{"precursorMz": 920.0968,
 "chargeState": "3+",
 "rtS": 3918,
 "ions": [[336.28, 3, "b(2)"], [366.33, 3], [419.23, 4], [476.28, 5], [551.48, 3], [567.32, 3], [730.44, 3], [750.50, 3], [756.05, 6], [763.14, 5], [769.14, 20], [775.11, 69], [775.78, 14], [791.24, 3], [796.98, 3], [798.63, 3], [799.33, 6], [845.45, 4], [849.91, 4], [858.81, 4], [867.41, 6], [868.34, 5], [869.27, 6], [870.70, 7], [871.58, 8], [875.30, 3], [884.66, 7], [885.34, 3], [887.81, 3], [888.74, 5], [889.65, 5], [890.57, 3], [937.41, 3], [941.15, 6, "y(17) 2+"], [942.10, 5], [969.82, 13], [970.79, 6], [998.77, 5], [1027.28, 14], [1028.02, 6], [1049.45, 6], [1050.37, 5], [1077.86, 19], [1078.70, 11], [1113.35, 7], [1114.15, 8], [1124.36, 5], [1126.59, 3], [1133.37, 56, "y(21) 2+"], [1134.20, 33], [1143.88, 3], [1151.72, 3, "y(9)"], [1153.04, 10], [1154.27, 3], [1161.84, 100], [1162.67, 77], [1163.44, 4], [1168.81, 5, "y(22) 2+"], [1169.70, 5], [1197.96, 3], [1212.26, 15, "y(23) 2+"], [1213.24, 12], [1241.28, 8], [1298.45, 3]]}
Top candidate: [+57.0215]-YDSAPATDGSGTALGWTVAWKNNYR 25%; or YD[+57.0215]SAPATDGSGTALGWTVAWKNNYR 20%; or YDSAPATD[+57.0215]GSGTALGWTVAWKNNYR 15%; or something else 40%
The site of the modification is ambiguous.

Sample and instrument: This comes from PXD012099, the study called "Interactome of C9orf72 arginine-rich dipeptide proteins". Species sampled: Drosophila melanogaster. Recorded for this sample: material: brain (adult neurons); genotype: elavGS-driven polyPR (90-100 repeats) with GSTAP tag; treatment: bait: polyPR; extract: tandem affinity purification (GSTAP). Digest: trypsin. Which instrument and fragmentation? LTQ Orbitrap Velos and CID. Fragments were measured at unit resolution, so match them within 0.5 m/z.